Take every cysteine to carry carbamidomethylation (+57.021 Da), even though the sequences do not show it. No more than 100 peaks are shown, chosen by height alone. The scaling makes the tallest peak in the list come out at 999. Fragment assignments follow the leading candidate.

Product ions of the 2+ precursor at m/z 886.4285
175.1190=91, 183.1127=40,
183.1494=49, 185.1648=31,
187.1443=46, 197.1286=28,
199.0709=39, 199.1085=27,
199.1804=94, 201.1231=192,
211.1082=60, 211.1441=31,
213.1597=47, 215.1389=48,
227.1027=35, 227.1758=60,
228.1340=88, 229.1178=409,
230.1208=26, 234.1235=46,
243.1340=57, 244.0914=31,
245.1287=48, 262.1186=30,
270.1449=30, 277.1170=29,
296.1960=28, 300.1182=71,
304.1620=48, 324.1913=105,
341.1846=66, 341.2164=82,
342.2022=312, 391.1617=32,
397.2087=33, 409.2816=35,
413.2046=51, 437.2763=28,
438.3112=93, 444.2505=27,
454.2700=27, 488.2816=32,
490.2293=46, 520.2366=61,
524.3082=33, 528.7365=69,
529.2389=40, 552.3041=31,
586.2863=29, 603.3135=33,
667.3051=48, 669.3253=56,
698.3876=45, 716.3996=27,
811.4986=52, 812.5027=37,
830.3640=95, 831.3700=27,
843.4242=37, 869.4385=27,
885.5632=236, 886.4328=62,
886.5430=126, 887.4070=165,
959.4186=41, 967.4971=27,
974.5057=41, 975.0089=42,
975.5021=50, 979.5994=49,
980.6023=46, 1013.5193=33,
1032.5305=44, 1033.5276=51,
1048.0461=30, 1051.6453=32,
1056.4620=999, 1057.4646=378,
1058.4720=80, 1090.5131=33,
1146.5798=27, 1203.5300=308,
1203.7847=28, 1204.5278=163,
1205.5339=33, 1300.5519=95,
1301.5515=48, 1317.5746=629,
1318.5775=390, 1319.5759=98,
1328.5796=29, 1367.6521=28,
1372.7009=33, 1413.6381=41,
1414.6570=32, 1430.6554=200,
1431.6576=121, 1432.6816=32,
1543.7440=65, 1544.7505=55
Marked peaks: y_1 = 175.1190; y_2 = 304.1620; y_4 = 520.2366; y_5 = 667.3051; y_6 = 830.3640; y_7 = 959.4186; y_8 = 1056.4620; y_8²⁺ = 528.7365; y_9 = 1203.5300; y_10 = 1317.5746; y_11 = 1430.6554; y_12 = 1543.7440; b_2 = 229.1178; b_3 = 342.2022; b_6 = 716.3996; y_10-NH3 = 1300.5519; y_11-NH3 = 1413.6381; b_2-H2O = 211.1082; b_3-H2O = 324.1913; b_4-H2O = 437.2763; b_5-NH3 = 552.3041; b_6-H2O = 698.3876; a_2 = 201.1231; precursor²⁺ = 886.4328; int. VL-CO = 185.1648; int. PE-CO = 199.1085; int. LI-CO = 199.1804; int. VL = 213.1597; int. PE = 227.1027; int. LI = 227.1758; int. IN = 228.1340; int. NF-CO = 234.1235; int. FP = 245.1287; int. NF = 262.1186; int. LIN = 341.2164; b_2 iso1 = 230.1208; y_8²⁺ iso1 = 529.2389; y_6 iso1 = 831.3700; y_8 iso1 = 1057.4646; y_8 iso2 = 1058.4720; y_9 iso1 = 1204.5278; y_9 iso2 = 1205.5339; y_10-NH3 iso1 = 1301.5515; y_10 iso1 = 1318.5775; y_10 iso2 = 1319.5759; y_11 iso1 = 1431.6576; y_12 iso1 = 1544.7505
Candidates:
* EVLINFPEYFSEER [very high]
Calculated monoisotopic mass: 1770.8465 Da
Mass error: -2.3 ppm
Intensity explained: 71%
Bond coverage: 11 of 13
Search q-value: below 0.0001
Organism: Aquifex aeolicus
Measured neutral mass: 1770.842 Da

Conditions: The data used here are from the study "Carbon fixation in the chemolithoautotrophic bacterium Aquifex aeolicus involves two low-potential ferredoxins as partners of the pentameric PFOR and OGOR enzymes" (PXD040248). Origin (species): Aquifex aeolicus. Sample conditions: strain: VF5; material: cells; medium: SME mineral medium with thiosulfate under H2/CO2; time: late exponential phase; extract: total protein extract (5% SDS), S-Trap digestion. Enzyme used for proteolysis: trypsin. Instrument: Q Exactive (fragmentation by HCD).